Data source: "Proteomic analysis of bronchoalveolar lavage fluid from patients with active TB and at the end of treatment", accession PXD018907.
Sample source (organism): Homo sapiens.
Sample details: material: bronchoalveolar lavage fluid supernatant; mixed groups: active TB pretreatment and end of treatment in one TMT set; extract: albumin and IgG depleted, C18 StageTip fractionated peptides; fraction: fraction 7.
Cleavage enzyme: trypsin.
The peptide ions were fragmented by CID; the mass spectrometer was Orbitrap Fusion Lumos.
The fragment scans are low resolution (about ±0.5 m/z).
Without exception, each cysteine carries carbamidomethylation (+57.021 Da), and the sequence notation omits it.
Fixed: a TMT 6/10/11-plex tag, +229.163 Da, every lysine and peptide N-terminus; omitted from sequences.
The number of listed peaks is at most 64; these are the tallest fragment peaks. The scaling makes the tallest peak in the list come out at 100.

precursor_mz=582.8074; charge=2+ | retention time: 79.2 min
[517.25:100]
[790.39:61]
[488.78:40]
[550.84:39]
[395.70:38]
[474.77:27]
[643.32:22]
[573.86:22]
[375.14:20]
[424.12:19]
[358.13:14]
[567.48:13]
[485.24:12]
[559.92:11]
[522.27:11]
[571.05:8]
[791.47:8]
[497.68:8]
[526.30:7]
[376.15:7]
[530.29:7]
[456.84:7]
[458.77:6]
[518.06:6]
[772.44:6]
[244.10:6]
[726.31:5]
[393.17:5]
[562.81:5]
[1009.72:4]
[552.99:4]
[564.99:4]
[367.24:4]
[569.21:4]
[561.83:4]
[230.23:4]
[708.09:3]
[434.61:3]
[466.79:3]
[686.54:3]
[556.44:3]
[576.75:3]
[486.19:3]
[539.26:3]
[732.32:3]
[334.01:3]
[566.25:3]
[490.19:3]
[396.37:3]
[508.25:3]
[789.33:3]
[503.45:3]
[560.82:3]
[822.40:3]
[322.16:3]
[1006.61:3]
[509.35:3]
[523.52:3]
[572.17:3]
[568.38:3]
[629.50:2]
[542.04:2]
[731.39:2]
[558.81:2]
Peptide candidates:
- HYLM(+15.99)WGL - confident, 99%
Modified residues: oxidation on M4
Elemental formula: C53[13C]4H82N11[15N]O12S
Calculated monoisotopic mass: 1163.6000 Da
Intensity explained: 56%
Cleavages seen: 6 of 6
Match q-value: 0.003
From protein: Complement C3 (C3, P01024)
Observed mass: 1163.600 Da
Specificity: one end was not made by the enzyme
Residues whose order the peaks leave open: none
Ion assignments: y3+ (375.14), y4+ (522.27), b1+ (367.24), b2+ (530.29), b3+ (643.32), b4+ (790.39), b4++ (395.70), b5++ (488.78), b6++ (517.25), y3-NH3+ (358.13), b4-H2O+ (772.44), p-H2O++ (573.86), y3+ M+1 (376.15), b4+ M+1 (791.47)